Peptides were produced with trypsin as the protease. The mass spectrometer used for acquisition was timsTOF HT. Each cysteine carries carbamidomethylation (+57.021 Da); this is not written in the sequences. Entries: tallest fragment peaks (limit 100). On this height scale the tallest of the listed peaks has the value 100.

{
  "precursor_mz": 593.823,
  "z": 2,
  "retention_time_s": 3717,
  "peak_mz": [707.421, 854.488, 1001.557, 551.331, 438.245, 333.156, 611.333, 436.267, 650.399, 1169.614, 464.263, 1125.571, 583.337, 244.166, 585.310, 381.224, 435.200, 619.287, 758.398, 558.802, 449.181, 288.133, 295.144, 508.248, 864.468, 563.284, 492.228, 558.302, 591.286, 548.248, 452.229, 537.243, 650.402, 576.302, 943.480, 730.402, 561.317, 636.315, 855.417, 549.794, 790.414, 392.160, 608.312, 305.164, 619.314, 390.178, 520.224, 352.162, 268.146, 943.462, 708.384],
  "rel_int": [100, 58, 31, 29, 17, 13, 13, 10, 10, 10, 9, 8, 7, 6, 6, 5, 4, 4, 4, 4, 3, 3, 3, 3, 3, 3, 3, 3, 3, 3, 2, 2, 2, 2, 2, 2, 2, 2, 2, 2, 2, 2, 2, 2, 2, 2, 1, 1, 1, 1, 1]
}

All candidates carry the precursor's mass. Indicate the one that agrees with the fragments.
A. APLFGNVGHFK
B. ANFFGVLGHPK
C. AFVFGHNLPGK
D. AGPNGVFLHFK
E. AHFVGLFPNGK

Best fit: B

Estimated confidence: secure, 99%
What each peak is: y2 = 244.17 | y3 = 381.22 | y4 = 438.25 | y5 = 551.33 | y6 = 650.40 | y7 = 707.42 | y8 = 854.49 | y9 = 1001.56 | y10(2+) = 558.30 | b3 = 333.16 | b5 = 537.24 | b6 = 636.32 | b9 = 943.48 | y10-NH3(2+) = 549.79 | b5-NH3 = 520.22 | b6-NH3 = 619.29 | a3 = 305.16 | p-NH3(2+) = 585.31 | int. FF = 295.14